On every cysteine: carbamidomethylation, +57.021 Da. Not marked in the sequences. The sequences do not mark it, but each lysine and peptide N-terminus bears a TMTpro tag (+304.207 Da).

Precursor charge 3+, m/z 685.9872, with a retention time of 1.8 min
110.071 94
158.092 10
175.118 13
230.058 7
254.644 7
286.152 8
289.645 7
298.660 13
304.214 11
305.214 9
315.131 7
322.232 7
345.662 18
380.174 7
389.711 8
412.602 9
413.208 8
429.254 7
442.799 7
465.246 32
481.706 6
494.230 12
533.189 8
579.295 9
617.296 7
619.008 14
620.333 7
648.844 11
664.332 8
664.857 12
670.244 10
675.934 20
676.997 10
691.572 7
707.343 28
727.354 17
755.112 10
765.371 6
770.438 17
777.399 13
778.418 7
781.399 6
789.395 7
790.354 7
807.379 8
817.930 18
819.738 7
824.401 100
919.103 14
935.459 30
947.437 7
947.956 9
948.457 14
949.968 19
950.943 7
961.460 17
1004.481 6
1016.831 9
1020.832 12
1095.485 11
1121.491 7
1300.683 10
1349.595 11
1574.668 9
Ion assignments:
175.118 → y1
727.354 → y5
824.401 → y6
961.460 → y7
1121.491 → y8
1349.595 → y10
465.246 → b1
579.295 → b2
707.343 → b3
935.459 → b5
1095.485 → b6
158.092 → y1-17
286.152 → y2-17
807.379 → y6-17
1574.668 → y12-17
789.395 → b4-17
110.071 → immonium H
305.214 → tag ion
Likeliest peptide: CNQVECHPYFNQR
P(correct): 99%
PTMs: only the fixed ones
Calculated mass: 2054.9376 Da
Precursor mass error: +1.1 ppm
Intensity explained: 48%
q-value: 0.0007
Precursor neutral mass: 2054.940 Da
Stretches of unproven order: V4-E5, Y9-Q12

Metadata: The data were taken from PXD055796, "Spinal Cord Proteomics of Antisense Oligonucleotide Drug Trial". Origin (species): Homo sapiens. Experimental condition: run type: fraction series; material: spinal cord tissue; extract: high-pH reversed-phase peptide fraction; fraction: 62. The protease used was trypsin. Spectra were recorded on Orbitrap Astral using HCD fragmentation.